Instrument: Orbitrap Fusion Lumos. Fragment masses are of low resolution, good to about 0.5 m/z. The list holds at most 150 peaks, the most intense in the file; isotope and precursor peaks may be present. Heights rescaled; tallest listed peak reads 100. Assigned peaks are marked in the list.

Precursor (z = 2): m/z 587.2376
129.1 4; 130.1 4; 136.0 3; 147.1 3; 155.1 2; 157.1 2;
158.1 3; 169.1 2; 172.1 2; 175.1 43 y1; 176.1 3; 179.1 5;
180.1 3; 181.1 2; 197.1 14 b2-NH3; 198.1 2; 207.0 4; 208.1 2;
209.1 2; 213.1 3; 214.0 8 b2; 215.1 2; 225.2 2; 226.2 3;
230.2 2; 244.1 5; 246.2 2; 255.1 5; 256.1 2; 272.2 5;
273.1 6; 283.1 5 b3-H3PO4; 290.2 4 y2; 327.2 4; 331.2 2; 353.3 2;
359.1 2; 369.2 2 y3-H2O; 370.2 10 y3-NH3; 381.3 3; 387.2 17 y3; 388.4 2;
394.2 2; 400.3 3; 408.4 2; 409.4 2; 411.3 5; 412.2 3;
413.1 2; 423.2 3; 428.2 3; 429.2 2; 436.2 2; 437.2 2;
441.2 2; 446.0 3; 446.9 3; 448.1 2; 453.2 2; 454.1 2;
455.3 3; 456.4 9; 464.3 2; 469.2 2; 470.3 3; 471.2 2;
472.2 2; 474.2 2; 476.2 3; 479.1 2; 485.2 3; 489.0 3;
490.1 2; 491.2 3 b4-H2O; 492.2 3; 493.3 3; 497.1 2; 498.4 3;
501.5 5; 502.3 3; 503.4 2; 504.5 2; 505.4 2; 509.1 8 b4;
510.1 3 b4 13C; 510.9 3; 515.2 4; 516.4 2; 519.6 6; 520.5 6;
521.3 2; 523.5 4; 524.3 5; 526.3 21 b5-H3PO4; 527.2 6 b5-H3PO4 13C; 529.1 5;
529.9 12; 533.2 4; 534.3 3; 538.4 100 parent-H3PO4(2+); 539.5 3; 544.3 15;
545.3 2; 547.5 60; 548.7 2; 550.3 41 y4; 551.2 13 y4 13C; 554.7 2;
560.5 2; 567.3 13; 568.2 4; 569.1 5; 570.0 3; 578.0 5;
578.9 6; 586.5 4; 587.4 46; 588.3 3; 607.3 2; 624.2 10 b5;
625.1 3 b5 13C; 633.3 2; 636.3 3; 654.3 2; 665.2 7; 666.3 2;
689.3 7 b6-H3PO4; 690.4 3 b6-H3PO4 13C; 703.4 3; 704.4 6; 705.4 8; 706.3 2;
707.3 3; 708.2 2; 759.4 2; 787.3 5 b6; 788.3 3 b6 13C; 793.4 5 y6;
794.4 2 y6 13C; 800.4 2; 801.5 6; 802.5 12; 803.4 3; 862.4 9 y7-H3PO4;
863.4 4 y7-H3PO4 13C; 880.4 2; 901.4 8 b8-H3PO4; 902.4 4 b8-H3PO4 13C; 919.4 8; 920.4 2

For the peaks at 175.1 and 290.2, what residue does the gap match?
The peaks are 115.1 apart, matching aspartate (D) with residue mass 115.0.

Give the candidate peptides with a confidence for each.
GRS(ph)QDYPDR, probability 99%

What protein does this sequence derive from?
Regulating synaptic membrane exocytosis protein 1 (Rims1, Q99NE5), residues 344 to 352.

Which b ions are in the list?
b2, b4, b5 and b6.

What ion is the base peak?
m/z: 538.4 | Ion: parent-H3PO4(2+) | Description: the whole peptide after loss of phosphoric acid

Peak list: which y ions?
y1, y2, y3, y4 and y6.